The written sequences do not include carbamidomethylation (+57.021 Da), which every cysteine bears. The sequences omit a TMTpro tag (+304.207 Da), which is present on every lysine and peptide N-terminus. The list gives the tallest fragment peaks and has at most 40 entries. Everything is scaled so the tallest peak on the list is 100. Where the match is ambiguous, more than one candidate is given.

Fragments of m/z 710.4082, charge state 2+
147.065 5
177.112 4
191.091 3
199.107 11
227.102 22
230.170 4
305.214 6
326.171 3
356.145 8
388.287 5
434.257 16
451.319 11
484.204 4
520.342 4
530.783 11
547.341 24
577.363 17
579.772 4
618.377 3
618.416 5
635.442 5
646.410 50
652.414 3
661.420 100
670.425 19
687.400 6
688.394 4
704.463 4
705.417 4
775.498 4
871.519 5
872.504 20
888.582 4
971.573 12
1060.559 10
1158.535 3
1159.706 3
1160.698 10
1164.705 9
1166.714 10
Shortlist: {"ELAS[Phospho]ALK": "50%", "ELAS[Phospho]AIK": "50%"}
Annotated peaks (first sequence): 661.42 (precursor-H3PO4^2); 547.34 (b2); 434.26 (b1); 451.32 (y1); 687.40 (b4-H3PO4); 305.21 (intact tag); 618.42 (y3-NH3); 871.52 (b6-H3PO4); 635.44 (y3); 888.58 (y6-H3PO4); 775.50 (y5-H3PO4); 704.46 (y4-H3PO4); 618.38 (b3)

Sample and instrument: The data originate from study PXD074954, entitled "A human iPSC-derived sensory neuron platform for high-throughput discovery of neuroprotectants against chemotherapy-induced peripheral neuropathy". The sample comes from Homo sapiens. Sample details: run type: fraction series; extract: Fe-NTA phosphopeptide enrichment; fraction: 12. Digestion enzyme: trypsin. Mass spectrometer Orbitrap Ascend, fragmentation HCD.